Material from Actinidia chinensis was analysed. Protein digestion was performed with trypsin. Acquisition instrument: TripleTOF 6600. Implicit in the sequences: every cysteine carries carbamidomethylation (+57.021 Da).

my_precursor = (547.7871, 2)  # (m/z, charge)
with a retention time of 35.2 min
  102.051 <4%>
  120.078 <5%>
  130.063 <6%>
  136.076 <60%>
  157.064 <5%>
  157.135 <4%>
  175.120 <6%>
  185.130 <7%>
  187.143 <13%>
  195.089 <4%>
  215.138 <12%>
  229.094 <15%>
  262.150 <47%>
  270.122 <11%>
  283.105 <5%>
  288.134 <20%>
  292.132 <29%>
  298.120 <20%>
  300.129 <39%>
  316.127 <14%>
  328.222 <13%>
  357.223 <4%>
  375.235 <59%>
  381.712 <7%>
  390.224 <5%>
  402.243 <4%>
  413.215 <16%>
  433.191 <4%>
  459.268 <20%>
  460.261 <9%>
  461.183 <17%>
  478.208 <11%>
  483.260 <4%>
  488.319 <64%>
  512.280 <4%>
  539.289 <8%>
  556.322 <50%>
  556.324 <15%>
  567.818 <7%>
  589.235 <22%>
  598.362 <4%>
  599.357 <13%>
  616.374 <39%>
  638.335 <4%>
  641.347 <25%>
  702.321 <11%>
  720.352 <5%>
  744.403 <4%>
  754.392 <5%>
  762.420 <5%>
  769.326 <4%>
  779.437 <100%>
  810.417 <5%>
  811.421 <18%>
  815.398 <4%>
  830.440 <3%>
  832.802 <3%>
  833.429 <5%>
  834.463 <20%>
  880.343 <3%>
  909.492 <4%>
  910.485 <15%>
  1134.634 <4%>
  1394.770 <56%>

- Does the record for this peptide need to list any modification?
  No modifications to list.

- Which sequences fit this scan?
  EWYQLLSR
Assignment confidence: confident, 99%

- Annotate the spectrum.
  136.08 [Imm-Y] | 175.12 [y1] | 262.15 [y2] | 288.13 [a2] | 298.12 [b2-H2O] | 316.13 [b2] | 357.22 [y3-H2O] | 375.24 [y3] | 381.71 [y6-NH3++] | 390.22 [y6++] | 461.18 [b3-H2O] | 478.21 [internal-WYQ] | 483.26 [y7++] | 488.32 [y4] | 589.24 [b4-H2O] | 598.36 [y5-H2O] | 599.36 [y5-NH3] | 616.37 [y5] | 702.32 [b5-H2O] | 762.42 [y6-NH3] | 779.44 [y6] | 815.40 [b6-H2O] | 833.43 [b6]

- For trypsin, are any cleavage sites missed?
  None present.